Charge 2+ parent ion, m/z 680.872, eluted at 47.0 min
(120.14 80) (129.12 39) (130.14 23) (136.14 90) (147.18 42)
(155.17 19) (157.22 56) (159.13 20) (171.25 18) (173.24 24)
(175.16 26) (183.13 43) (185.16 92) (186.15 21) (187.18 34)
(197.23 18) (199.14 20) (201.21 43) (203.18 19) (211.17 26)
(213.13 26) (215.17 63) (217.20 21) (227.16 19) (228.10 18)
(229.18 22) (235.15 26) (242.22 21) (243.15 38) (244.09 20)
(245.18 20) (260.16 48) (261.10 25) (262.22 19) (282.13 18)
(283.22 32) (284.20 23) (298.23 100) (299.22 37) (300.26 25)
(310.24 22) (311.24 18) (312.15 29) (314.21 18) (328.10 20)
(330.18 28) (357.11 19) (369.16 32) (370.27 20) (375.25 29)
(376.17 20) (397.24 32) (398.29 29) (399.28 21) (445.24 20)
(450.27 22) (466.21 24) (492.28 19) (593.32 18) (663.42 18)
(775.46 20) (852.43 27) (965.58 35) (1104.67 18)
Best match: SPLVIFDDVDIK, very strong
Molecular formula: C63H101N13O20
Monoisotopic mass: 1359.7286 Da
Source protein: Retinal dehydrogenase 1 (LOC408559, A0A7M7TEV4)
Precursor neutral mass: 1359.729 Da
Fragment annotation: y1 at 147.18; y2 at 260.16; y3 at 375.25; b2 at 185.16; b3 at 298.23; b4 at 397.24; y1-H2O at 129.12; y2-H2O at 242.22; y2-NH3 at 243.15; b5-H2O at 492.28; a2 at 157.22; immonium F at 120.14

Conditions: Source species: Apis mellifera. Conditions of this sample: material: hemocytes; extract: cell-surface tryptic shaving peptides. The proteins had been digested by trypsin. Setup: Orbitrap Exploris 240, HCD. Fragments were measured at unit resolution, so match them within 0.5 m/z.